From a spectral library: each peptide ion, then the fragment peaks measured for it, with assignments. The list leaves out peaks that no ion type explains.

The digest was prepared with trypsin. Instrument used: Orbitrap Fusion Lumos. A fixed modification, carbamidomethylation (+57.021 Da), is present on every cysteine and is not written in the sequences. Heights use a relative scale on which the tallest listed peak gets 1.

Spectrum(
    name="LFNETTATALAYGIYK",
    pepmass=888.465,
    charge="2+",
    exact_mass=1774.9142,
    x=[155.082,157.133,173.092,185.128,216.097,226.083,233.164,235.107,244.092,261.159,262.119,310.176,334.173,375.203,391.161,405.214,480.282,643.342,714.376,827.463,999.547,1070.581,1171.625,1272.673],
    h=[0.10,0.10,0.20,0.19,0.30,0.21,0.94,0.11,0.55,0.53,0.43,1.00,0.12,0.24,0.12,0.17,0.74,0.99,0.71,0.43,0.74,0.54,0.40,0.27],
    label=["int TA-H2O","int AL-CO","int TA","int AL","int NE-CO","int NE-H2O","a2","int AY","int NE","b2","int FN","y2","int YGI","b3","int FNE","int LAYG","y4","y5","y6","y7","y9","y10","y11","y12"]
)
Est. probability: 99%

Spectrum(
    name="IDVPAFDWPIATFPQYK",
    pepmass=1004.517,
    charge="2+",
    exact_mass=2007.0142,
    x=[159.091,169.097,183.148,201.123,211.144,226.118,229.118,282.181,310.175,316.163,389.182,421.209,431.192,438.234,535.287,617.275,682.353,783.403,854.439,1064.574,1250.656],
    h=[0.10,0.27,0.08,0.18,0.09,0.18,0.16,0.08,0.16,0.16,0.05,0.08,0.55,0.05,1.00,0.12,0.22,0.12,0.10,0.64,0.12],
    label=["Imm-W","int PA","int PI-CO","a2","int PI","int PQ","b2","int PIA","y2","int PAF","int PQY","y3-NH3","int PAFD","y3","y4","int PAFDW","y5","y6","y7","y9","y10"]
)
Est. probability: 99%

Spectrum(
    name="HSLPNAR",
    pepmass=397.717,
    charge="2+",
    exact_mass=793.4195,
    x=[86.096,110.071,112.086,158.092,175.119,197.103,207.088,212.102,225.098,246.156,283.140,338.184,343.172,360.196,440.226,457.252,570.337,640.344,657.368],
    h=[0.16,1.00,0.02,0.05,0.21,0.06,0.05,0.11,0.27,0.03,0.06,0.03,0.05,0.02,0.23,0.44,0.38,0.04,0.96],
    label=["Imm-L/I","Imm-H","Imm-R-NH3","y1-NH3","y1","a2","b2-H2O","int PN","b2","y2","int PNA","b3","y3-NH3","y3","y4-NH3","y4","y5","y6-NH3","y6"]
)
Est. probability: 99%

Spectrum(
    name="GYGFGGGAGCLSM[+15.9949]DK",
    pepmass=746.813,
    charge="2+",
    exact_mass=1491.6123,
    x=[129.102,136.075,147.113,172.072,177.102,193.097,205.097,218.058,221.091,243.108,262.143,274.121,278.113,331.143,345.176,409.176,432.208,496.206,609.290,705.319,706.308,762.340,769.326,826.338,833.386,890.399,897.373,947.421,954.400,1004.439,1011.418,1068.435,1151.518,1272.524],
    h=[0.05,0.28,0.05,0.06,0.22,0.68,0.14,0.07,0.40,0.04,0.07,0.05,0.58,0.05,0.09,0.17,0.28,0.37,0.17,0.12,0.06,0.37,0.09,0.43,0.11,0.34,0.15,0.36,0.16,1.00,0.27,0.78,0.12,0.12],
    label=["y1-H2O","Imm-Y","y1","int GGG","int GF-CO","a2","int GF","int GC","b2","int GGGA","y2","int CL","b3","int GCL","y3-CH4SO","y3","y4-CH4SO","y4","y5","y6-CH4SO","b9-H2O","y7-CH4SO","y6","y7","y8-CH4SO","y9-CH4SO","y8","y10-CH4SO","y9","y11-CH4SO","y10","y11","y12-CH4SO","y13"]
)
Est. probability: 99%